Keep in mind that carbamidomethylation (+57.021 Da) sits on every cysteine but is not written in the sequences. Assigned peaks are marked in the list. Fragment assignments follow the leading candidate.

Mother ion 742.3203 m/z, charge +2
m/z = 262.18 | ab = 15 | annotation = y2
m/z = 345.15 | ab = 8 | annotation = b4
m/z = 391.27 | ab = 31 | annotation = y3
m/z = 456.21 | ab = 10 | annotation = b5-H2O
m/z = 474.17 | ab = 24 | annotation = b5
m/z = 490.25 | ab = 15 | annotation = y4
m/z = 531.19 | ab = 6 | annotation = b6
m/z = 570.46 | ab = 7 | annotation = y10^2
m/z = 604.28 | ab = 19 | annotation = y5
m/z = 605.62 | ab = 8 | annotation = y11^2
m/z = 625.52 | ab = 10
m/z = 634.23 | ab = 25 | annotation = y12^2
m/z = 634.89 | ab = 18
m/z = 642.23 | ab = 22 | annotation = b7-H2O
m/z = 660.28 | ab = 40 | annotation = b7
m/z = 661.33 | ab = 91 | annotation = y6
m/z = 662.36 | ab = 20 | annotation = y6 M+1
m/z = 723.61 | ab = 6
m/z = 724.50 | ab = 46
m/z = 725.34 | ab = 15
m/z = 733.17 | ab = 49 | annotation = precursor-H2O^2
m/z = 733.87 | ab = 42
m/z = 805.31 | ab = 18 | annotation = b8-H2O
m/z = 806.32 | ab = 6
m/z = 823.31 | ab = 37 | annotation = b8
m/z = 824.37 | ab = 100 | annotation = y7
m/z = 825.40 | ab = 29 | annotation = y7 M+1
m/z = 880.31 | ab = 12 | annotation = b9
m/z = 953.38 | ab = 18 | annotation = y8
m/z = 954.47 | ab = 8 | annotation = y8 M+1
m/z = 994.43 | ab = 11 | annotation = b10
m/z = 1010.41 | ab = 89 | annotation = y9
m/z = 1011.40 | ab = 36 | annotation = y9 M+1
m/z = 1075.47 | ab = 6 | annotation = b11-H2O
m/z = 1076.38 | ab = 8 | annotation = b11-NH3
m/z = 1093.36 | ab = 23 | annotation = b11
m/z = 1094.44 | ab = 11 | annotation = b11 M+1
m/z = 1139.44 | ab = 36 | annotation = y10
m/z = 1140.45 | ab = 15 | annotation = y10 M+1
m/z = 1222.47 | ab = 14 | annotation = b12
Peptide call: DTGAEGEYGNVESR
Chance of being right: 99%
Molecular formula: C59H90N18O27 | Monoisotopic mass: 1482.6223 Da | Share of listed intensity explained: 86% | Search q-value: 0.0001 | Neutral mass: 1482.626 Da | Residues whose order the peaks leave open: D1-T2, S13-R14

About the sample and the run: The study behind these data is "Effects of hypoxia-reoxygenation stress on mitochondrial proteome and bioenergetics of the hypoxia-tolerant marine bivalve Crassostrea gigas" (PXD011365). The sample was prepared from Magallana gigas. The sample: material: gill mitochondria; extract: phosphoprotein-enriched mitochondrial proteins. The protein sample was treated with trypsin for digestion. Fragment masses are of low resolution, good to about 0.5 m/z.